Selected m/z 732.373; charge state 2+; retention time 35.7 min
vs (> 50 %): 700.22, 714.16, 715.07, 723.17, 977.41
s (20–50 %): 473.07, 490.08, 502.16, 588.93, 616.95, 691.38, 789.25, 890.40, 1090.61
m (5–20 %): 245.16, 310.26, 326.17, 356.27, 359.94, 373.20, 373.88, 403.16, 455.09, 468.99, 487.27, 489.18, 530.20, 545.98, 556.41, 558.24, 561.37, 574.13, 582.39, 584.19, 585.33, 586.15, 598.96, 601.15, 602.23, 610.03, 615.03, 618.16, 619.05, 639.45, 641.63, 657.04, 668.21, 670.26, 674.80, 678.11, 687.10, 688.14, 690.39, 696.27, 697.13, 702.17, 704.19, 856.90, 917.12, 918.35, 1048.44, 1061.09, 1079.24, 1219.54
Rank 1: M(ox)PELSTSLSVQQK
Certainty: 99%
Competing matches: nothing close
Monoisotopic mass: 1462.7337 Da
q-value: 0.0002
Source protein: UPAR/Ly6 domain-containing protein (1810065E05Rik, Q9D8K1)
Protein positions: 60-72
Protein's organism: Mus musculus
Measured neutral mass: 1462.731 Da
Order not fixed by the main ion series: M1-P2, Q11-K13
Marked peaks:
b2: 245.16
b3: 373.88
y3: 403.16
b4-H2O: 468.99
b4: 487.27
y9++: 489.18
y4: 502.16
y10++ or a5: 545.98
b5: 574.13
y5: 588.93
b6-H2O: 657.04
y6: 702.17
precursor-H2O++: 723.17
y7: 789.25
y8: 890.40
y9: 977.41
y10: 1090.61
y11: 1219.54

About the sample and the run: Proteolysis was carried out with trypsin. The spectra come from Orbitrap Fusion Lumos, and fragmentation was by CID. MS2 resolution: low (0.5 m/z tolerance).